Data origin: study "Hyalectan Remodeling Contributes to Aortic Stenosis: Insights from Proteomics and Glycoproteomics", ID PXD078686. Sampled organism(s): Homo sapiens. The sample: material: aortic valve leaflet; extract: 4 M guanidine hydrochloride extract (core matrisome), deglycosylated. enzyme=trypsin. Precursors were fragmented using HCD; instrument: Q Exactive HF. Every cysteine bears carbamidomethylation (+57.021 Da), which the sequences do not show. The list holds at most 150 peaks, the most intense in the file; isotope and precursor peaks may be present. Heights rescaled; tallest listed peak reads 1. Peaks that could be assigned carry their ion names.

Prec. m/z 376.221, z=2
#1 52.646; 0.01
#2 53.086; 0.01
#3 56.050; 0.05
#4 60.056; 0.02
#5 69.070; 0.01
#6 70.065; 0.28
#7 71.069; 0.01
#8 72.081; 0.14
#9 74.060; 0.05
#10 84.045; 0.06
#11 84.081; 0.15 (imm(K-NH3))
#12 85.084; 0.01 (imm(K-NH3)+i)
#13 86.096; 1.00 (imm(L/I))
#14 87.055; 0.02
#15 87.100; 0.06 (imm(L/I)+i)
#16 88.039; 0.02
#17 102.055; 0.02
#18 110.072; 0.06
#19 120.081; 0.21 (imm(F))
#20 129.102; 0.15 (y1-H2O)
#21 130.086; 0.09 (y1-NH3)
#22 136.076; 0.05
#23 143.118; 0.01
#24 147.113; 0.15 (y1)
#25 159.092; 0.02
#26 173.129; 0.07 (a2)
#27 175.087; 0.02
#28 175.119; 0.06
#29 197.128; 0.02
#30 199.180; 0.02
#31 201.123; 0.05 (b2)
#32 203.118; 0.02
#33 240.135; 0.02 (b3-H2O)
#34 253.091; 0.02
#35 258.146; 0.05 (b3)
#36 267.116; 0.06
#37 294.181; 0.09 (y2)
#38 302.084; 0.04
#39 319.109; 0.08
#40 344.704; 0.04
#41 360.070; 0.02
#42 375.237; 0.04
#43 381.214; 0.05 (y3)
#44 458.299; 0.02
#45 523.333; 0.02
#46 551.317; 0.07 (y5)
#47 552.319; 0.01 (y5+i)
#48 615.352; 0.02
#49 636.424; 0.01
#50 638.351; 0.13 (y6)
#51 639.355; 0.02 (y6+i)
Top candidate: LSGLSFK
Est. probability: 99%
Modified residues: none | Cleavages seen: 6 of 6 | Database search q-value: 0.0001 | Species: Homo sapiens | Neutral mass: 750.427 Da